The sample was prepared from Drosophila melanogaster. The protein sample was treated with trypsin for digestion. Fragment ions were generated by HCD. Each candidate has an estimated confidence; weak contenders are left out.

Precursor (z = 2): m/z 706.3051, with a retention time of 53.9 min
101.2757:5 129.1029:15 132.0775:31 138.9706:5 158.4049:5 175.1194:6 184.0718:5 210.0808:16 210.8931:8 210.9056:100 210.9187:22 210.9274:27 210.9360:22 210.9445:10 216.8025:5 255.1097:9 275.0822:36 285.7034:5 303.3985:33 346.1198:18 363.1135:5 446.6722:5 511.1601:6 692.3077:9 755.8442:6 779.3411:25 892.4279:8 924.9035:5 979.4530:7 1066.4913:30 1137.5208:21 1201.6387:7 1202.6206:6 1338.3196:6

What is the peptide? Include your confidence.
NC(+57.02)ASSLSC(+57.02)EANAK (confident)

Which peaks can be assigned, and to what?
275.0822 → b2
1066.4913 → y10
779.3411 → y7
1137.5208 → y11
346.1198 → b3
129.1029 → y1-H2O
692.3077 → y6
892.4279 → y8
979.4530 → y9